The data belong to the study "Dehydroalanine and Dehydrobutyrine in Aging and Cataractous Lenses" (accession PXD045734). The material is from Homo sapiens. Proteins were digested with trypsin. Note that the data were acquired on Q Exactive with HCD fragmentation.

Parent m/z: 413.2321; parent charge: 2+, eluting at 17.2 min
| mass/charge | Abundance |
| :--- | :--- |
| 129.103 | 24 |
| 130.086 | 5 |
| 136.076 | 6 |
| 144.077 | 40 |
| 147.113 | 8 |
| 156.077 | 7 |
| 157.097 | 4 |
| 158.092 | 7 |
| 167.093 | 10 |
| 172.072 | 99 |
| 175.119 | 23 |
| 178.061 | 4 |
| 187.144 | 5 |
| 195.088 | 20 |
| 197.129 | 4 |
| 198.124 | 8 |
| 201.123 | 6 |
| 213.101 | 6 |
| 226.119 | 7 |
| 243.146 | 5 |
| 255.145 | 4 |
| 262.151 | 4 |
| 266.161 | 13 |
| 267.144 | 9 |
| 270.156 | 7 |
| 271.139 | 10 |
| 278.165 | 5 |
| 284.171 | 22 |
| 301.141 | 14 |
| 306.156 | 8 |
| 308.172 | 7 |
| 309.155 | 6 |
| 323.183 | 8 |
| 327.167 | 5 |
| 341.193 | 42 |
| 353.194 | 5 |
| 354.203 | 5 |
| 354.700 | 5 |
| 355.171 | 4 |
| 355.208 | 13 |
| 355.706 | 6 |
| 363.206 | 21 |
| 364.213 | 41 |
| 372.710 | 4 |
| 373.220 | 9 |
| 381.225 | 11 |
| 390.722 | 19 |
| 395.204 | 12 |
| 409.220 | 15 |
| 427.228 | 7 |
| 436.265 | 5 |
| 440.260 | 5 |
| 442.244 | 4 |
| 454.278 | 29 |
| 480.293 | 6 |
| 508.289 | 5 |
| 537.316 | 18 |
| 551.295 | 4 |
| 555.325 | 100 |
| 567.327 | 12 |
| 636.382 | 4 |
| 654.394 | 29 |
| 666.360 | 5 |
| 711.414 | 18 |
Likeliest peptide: (+57.02)-GGVTLGHK 0.90
Modifications: carbamidomethylation on the N-terminus
Formula: C35H60N12O11
Calculated monoisotopic mass: 824.4505 Da
Mass error: -1.0 ppm
Explained intensity: 63%
Bonds covered: 7 of 7
Organism: Homo sapiens
Neutral mass: 824.450 Da
Residues whose order the peaks leave open: none
Peak annotations: y1 (147.113), y2 (284.171), y3 (341.193), y4 (454.278), y5 (555.325), y5^2 (278.165), y6 (654.394), y7 (711.414), b2 (172.072), b3 (271.139), y1-H2O (129.103), y1-NH3 (130.086), y2-H2O (266.161), y2-NH3 (267.144), y3-H2O (323.183), y4-H2O (436.265), y5-H2O (537.316), y6-H2O (636.382), a2 (144.077), a3 (243.146), internal GV (157.097), internal GH-CO (167.093), internal GH (195.088), internal VT (201.123), internal LGH (308.172), internal TLGH (409.220)